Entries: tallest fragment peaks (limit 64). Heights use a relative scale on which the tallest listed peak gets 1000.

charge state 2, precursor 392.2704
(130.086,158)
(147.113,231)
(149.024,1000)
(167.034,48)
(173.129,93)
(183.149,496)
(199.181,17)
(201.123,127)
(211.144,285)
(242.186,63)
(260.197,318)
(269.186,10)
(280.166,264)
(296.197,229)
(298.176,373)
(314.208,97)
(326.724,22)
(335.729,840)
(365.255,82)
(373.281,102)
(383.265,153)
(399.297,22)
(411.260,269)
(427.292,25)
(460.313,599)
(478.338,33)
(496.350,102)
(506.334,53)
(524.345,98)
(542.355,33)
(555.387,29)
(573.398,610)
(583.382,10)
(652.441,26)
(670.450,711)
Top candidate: LPLSLLK (confidence 0.45); LPISLLK (confidence 0.45)
The sequence fits with Ile and with Leu.
Assigned peaks for the leading candidate: y1 147.113, y2 260.197, y3 373.281, y4 460.313, y5 573.398, y6 670.450, y6++ 335.729, b2 211.144, b4 411.260, b5 524.345, y1-NH3 130.086, y2-H2O 242.186, y5-H2O 555.387, y6-H2O 652.441, y6-H2O++ 326.724, b5-H2O 506.334, a2 183.149, a5 496.350, p-H2O++ 383.265, internal LS-CO 173.129, internal LS 201.123, internal PLS-H2O 280.166, internal LSL-H2O 296.197, internal PLS 298.176, internal LSL 314.208, internal LSLL 427.292

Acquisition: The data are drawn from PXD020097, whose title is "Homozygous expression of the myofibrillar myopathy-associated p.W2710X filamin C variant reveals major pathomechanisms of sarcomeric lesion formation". This sample is of Mus musculus origin. The study examines homozygous knock-in mice carrying the myofibrillar myopathy-associated filamin C p.W2711X truncation to uncover mechanisms of sarcomeric lesion formation. Type I and type II fibers were laser-microdissected from soleus muscle of homozygous and wild-type mice and compared by label-free spectral-counting proteomics. Recorded for this sample: material: soleus muscle fiber sarcoplasm, laser-microdissected; extract: tryptic digest. Peptides were generated by digestion with trypsin. Acquisition was done on Q Exactive.